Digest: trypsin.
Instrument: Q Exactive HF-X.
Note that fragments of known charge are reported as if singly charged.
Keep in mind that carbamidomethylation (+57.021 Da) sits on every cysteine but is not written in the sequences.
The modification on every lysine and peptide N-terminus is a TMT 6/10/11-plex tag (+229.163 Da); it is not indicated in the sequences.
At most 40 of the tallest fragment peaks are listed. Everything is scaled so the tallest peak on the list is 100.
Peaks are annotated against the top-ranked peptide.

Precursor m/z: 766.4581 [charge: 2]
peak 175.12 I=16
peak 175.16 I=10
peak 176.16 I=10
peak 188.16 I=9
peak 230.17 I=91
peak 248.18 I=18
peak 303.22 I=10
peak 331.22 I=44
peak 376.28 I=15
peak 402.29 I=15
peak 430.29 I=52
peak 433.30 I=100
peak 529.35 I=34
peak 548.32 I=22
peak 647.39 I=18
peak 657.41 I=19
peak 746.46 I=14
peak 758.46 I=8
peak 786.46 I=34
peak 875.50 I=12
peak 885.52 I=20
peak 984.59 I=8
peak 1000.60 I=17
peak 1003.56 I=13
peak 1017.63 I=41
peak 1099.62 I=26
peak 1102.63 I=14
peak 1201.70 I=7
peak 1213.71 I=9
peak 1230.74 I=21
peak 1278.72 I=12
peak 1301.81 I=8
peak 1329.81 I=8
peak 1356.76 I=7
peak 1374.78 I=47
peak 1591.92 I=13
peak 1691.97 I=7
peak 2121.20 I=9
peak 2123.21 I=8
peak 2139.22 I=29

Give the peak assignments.
230.17 (cleaved tag) | 303.22 (a1) | 331.22 (b1) | 376.28 (y1) | 402.29 (a2) | 430.29 (b2) | 433.30 (y2) | 529.35 (b3) | 548.32 (y3) | 647.39 (y4) | 657.41 (b4) | 746.46 (y5) | 758.46 (a5) | 786.46 (b5) | 875.50 (y6) | 885.52 (b6) | 984.59 (b7) | 1003.56 (y7) | 1099.62 (b8) | 1102.63 (y8) | 1201.70 (y9)

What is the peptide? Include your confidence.
TVVQEVVDGK
Reliability: near certain

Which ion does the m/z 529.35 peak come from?
The peak at m/z 529.35 belongs to b3, i.e. the first 3 residues (TVV), charge 1+.

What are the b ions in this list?
b1, b2, b3, b4, b5, b6, b7 and b8.